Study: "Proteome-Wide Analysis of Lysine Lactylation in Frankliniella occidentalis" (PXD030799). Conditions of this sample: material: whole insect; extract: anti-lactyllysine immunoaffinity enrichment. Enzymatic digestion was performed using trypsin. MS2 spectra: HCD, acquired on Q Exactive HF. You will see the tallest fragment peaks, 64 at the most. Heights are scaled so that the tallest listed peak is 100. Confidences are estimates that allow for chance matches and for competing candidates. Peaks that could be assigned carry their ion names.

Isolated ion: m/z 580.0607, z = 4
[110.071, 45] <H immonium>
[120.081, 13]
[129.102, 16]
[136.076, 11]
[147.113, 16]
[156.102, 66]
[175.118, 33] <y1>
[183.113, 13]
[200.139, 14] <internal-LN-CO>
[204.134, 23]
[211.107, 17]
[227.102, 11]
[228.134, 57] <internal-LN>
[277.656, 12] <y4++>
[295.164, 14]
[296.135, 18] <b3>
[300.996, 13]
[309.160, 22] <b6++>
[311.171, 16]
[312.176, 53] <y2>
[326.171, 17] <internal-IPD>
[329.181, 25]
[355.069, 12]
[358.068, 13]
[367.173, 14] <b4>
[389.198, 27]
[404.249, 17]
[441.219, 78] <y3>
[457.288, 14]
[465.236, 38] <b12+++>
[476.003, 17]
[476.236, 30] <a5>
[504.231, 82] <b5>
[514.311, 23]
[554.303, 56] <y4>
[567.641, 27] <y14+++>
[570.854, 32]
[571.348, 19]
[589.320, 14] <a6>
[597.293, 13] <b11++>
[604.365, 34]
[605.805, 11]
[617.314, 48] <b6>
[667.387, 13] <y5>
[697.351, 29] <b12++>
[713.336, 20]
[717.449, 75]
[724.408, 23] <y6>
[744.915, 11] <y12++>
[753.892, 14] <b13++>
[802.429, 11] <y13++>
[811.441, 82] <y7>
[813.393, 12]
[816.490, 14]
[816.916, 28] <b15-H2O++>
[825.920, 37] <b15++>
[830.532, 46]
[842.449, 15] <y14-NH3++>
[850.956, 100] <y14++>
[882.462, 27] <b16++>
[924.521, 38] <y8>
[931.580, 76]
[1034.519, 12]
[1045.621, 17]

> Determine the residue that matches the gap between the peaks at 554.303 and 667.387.
They sit 113.084 apart, and that matches leucine or isoleucine (L/I) (residue mass 113.084).

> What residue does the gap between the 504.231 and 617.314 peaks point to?
A residue mass of 113.084, that of leucine or isoleucine (L/I), matches the observed gap of 113.083.

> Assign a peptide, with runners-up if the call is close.
ASHAHIPDLNHK[Lactyl]ISGLIEHR
ID confidence: 90%

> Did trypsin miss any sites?
The peptide contains none.